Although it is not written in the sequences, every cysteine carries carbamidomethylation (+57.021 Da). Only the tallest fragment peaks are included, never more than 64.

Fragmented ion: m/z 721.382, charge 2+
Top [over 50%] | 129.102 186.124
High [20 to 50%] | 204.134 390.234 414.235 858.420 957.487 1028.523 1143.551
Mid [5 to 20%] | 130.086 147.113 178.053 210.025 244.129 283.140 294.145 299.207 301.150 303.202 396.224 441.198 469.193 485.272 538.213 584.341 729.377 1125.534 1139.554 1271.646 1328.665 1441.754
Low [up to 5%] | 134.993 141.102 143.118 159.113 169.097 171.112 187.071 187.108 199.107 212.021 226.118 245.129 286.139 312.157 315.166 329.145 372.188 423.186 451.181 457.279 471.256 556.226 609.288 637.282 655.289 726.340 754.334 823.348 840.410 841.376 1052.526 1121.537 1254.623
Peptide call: LGKDAVEDLE(-18.01)SVGK, 0.45 or LGKDAVED(-18.01)LESVGK, 0.40
The doubt is over which residue is modified.
Species: Homo sapiens
Precursor neutral mass: 1440.749 Da
Assigned peaks, assuming the first: 129.102 -> y_1-H2O+ | 130.086 -> y_1-NH3+ | 143.118 -> a_2+ | 147.113 -> y_1+ | 171.112 -> b_2+ | 186.124 -> y_2-H2O+ | 187.071 -> int(DA) | 187.108 -> y_2-NH3+ | 204.134 -> y_2+ | 244.129 -> int(KD) | 286.139 -> int(DAV) | 294.145 -> int(LE(-18.01)S-H2O) | 299.207 -> b_3+ | 301.150 -> int(GKD) | 303.202 -> y_3+ | 312.157 -> int(LE(-18.01)S) | 315.166 -> int(KDA) | 372.188 -> int(GKDA) | 390.234 -> y_4+ | 396.224 -> b_4-H2O+ | 414.235 -> b_4+ | 457.279 -> a_5+ | 469.193 -> int(EDLE(-18.01)) | 485.272 -> b_5+ | 584.341 -> b_6+ | 729.377 -> y_7+ | 840.410 -> y_8-H2O+ | 858.420 -> y_8+ | 957.487 -> y_9+ | 1028.523 -> y_10+ | 1052.526 -> b_10+ | 1121.537 -> b_11-H2O+ | 1125.534 -> y_11-H2O+ | 1139.554 -> b_11+ | 1143.551 -> y_11+ | 1254.623 -> y_12-NH3+ | 1271.646 -> y_12+ | 1328.665 -> y_13+ | 1441.754 -> p+

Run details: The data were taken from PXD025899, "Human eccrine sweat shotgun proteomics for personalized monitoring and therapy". The sample originates from Homo sapiens. Sample conditions: material: eccrine sweat; clinical group: healthy. Proteins were subjected to digestion with trypsin. MS/MS acquired on Q Exactive Plus. Fragment m/z values are singly charged equivalents where a charge could be assigned, and as recorded otherwise.